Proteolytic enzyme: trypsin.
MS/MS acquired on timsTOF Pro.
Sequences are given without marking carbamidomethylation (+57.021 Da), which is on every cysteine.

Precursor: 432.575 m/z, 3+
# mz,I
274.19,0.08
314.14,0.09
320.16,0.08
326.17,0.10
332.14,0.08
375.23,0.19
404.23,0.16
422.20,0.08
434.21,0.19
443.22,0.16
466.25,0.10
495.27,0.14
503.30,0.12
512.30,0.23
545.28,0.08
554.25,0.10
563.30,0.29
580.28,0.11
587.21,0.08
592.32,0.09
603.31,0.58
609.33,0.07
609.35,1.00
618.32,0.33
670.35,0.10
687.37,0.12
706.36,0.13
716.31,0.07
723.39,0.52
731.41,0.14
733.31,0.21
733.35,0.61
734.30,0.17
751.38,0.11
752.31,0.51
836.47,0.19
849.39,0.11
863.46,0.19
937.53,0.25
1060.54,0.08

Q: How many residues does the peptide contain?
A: Its length is 11 residues.

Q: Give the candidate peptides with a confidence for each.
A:
1. KTETLNPHTVR (confidence 99%)

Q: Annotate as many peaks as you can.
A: 274.19 (y2); 314.14 (int(TET-H2O)); 332.14 (int(TET)); 375.23 (y3); 443.22 (b4-NH3); 495.27 (y4-NH3); 512.30 (y4); 592.32 (y5-NH3); 609.35 (y5); 670.35 (b6-NH3); 687.37 (b6); 706.36 (y6-NH3); 723.39 (y6); 836.47 (y7); 937.53 (y8)

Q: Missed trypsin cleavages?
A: Cleavage was missed after K1, for a total of 1.

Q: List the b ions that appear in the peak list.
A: b6.

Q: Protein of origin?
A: Ig-like domain-containing protein (EDS130_LOCUS40038, A0A815Q749, Adineta ricciae), residues 1353 to 1363; the same sequence is also encoded elsewhere (other genes: 2).

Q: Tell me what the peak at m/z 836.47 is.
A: m/z 836.47 corresponds to y7, i.e. the last 7 residues (LNPHTVR), charge 1+.